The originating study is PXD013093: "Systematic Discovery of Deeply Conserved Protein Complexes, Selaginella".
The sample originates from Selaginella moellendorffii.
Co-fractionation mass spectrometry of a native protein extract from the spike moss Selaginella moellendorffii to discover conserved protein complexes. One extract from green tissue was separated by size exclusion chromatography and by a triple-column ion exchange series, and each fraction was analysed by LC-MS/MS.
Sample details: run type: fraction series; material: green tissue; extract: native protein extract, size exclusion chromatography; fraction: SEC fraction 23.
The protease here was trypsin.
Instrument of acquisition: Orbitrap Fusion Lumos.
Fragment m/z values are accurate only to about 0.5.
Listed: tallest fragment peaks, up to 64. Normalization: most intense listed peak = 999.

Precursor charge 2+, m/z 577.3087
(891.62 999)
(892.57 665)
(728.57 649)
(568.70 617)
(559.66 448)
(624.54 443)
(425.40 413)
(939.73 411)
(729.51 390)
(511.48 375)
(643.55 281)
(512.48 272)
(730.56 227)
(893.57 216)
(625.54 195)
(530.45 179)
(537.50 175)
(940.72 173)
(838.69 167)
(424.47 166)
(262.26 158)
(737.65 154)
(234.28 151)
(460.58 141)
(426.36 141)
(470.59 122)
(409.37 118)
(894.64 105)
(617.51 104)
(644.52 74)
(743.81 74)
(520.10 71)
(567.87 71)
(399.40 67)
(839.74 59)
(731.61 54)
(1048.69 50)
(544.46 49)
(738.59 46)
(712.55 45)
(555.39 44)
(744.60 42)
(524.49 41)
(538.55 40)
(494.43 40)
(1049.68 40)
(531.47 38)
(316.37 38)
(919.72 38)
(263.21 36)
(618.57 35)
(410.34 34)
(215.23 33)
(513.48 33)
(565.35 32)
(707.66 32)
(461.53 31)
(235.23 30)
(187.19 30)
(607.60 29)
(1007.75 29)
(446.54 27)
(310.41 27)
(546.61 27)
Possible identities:
- DVTTLLSNYK (confident)
Modified residues: none; Chemical formula: C51H84N12O18; Theoretical neutral mass: 1152.6027 Da; Explained intensity: 36%; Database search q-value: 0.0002; Order not fixed by the main ion series: none
Assigned peaks: 310.41: y(2), 424.47: y(3), 511.48: y(4), 624.54: y(5), 737.65: y(6), 838.69: y(7), 939.73: y(8), 470.59: y(8)++, 520.10: y(9)++, 215.23: b(2), 316.37: b(3), 530.45: b(5), 643.55: b(6), 1007.75: b(9), 494.43: y(4)-NH3, 607.60: y(5)-NH3, 399.40: b(4)-H2O, 712.55: b(7)-H2O, 568.70: parent-H2O++, 531.47: b(5) 13C, 644.52: b(6) 13C, 738.59: y(6) 13C, 839.74: y(7) 13C, 940.72: y(8) 13C